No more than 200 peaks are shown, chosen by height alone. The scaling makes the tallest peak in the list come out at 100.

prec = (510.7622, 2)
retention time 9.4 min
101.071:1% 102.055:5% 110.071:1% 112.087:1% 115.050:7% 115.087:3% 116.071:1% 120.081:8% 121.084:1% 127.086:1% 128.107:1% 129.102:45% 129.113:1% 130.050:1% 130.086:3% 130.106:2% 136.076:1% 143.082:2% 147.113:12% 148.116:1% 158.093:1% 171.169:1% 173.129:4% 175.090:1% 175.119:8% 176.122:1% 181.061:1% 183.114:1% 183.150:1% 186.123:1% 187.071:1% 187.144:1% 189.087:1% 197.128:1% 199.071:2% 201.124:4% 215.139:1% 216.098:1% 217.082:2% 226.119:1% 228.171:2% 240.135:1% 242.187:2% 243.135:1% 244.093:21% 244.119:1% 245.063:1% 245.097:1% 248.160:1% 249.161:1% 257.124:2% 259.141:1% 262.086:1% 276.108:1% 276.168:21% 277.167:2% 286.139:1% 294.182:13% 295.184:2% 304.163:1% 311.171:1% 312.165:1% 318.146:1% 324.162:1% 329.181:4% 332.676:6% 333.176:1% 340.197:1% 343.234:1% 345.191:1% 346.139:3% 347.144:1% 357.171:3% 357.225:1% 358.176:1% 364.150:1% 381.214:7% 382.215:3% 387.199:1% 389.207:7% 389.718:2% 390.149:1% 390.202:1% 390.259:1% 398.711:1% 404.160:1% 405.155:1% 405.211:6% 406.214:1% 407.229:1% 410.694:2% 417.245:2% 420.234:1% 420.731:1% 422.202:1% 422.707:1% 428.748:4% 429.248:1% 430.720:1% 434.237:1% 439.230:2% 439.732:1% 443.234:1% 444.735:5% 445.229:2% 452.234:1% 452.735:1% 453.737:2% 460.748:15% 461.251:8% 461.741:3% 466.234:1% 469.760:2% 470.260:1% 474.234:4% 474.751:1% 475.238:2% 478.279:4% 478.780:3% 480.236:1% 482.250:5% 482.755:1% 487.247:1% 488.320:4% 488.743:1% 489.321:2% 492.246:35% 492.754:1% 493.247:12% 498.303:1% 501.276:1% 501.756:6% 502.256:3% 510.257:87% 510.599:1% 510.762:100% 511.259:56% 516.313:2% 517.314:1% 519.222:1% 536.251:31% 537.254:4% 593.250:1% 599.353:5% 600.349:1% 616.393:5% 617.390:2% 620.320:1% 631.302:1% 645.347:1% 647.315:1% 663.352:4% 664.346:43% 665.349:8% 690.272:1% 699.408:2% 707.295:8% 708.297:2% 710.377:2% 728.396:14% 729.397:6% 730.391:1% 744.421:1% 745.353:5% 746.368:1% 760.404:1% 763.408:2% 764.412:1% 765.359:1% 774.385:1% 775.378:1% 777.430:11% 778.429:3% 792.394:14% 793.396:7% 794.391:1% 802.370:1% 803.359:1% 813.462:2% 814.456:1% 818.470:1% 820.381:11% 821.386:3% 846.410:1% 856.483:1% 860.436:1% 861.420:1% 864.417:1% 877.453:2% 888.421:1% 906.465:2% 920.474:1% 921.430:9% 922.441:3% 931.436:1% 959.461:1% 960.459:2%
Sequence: GGEIKMETR, very strong, 99%
Calculated monoisotopic mass: 1019.5070 Da; Cleavages seen: 8 of 8; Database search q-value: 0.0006; Protein: Aspartyl/glutamyl-tRNA(Asn/Gln) amidotransferase subunit B (gatB, P61350); Neutral mass: 1019.510 Da; Order taken from the database: none
Ions assigned: 175.12 [y1]; 276.17 [y2]; 405.21 [y3]; 536.25 [y4]; 664.35 [y5]; 332.68 [y5 2+]; 777.43 [y6]; 906.47 [y7]; 453.74 [y7 2+]; 482.25 [y8 2+]; 115.05 [b2]; 244.09 [b3]; 745.35 [b7]; 846.41 [b8]; 158.09 [y1-NH3]; 259.14 [y2-NH3]; 387.20 [y3-H2O]; 519.22 [y4-NH3]; 647.32 [y5-NH3]; 324.16 [y5-NH3 2+]; 760.40 [y6-NH3]; 444.74 [y7-H2O 2+]; 445.23 [y7-NH3 2+]; 216.10 [a3]; 501.76 [precursor-H2O 2+]; 510.76 [precursor 2+]; 102.06 [immonium E]; 112.09 [immonium R-NH3]; 129.11 [immonium R]; 176.12 [y1 isotope]; 245.10 [b3 isotope]; 333.18 [y5 2+ isotope]; 406.21 [y3 isotope]; 482.76 [y8 2+ isotope]; 502.26 [precursor-H2O 2+ isotope]; 511.26 [precursor 2+ isotope]; 537.25 [y4 isotope]; 665.35 [y5 isotope]; 778.43 [y6 isotope]
Likely also present: VKEM(+15.99)VLER, charge 2, m/z 510.28; its peaks: 228.17 [b2]; 304.16 [y2]; 417.25 [y3]; 516.31 [y4]; 663.35 [y5]; 792.39 [y6]

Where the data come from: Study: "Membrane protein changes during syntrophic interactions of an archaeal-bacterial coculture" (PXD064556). The study covers Nitratidesulfovibrio vulgaris str. Hildenborough and Methanococcus maripaludis S2. Conditions of this sample: treatment: monoculture; material: whole cells; medium: CCMA medium, anaerobic, 37 °C; time: stationary phase. Cleaved with trypsin. Setup: Orbitrap Exploris 480, HCD.